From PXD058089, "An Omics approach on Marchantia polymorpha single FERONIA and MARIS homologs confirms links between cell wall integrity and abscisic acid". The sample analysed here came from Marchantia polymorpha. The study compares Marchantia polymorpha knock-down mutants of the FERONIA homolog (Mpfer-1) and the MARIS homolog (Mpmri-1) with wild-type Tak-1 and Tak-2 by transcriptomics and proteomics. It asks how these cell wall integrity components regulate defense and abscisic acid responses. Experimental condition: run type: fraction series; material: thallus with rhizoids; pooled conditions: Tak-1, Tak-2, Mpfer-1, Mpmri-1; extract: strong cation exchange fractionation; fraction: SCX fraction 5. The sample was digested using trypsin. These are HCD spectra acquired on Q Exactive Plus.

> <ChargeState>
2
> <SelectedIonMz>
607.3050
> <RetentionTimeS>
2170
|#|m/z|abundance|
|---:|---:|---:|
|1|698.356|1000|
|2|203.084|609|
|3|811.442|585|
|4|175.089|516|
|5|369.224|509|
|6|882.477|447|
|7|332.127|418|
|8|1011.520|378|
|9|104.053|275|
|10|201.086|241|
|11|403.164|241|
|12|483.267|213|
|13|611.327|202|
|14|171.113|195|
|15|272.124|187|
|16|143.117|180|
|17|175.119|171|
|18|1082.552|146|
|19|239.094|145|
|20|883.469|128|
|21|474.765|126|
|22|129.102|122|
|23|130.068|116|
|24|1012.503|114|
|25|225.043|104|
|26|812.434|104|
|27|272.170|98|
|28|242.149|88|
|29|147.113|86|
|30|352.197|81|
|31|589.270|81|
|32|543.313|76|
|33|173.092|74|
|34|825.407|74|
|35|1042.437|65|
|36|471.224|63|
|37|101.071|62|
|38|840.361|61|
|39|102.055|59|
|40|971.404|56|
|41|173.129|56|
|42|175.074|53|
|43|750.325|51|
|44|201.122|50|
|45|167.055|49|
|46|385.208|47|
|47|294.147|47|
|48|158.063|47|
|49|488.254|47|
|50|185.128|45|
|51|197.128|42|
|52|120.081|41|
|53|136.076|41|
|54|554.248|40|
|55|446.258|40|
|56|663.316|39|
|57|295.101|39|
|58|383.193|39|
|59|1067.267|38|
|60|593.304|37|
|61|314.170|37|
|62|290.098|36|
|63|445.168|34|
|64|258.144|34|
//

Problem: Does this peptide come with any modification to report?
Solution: No, there is none to report.

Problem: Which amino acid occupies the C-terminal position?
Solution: Residue: arginine (R).

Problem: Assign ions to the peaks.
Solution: 101.071 (Imm-Q), 102.055 (Imm-E), 104.053 (Imm-M), 173.092 (internal-AE-CO), 173.129 (internal-LS-CO), 175.089 (a2), 175.119 (y1), 185.128 (internal-AL), 201.086 (internal-AE), 201.122 (internal-LS), 203.084 (b2), 272.124 (internal-AEA), 272.170 (y2), 314.170 (internal-EAL), 332.127 (b3), 352.197 (y3-NH3), 369.224 (y3), 385.208 (internal-AEAL), 403.164 (b4), 483.267 (y4), 611.327 (y5), 698.356 (y6), 811.442 (y7), 882.477 (y8), 1011.520 (y9), 1082.552 (y10)

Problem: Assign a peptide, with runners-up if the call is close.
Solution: MAEALSQNPPR, almost certain

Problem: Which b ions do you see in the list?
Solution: b2, b3 and b4.

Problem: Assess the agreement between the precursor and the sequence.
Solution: We calculate m/z 607.3033, so the error is +2.8 ppm.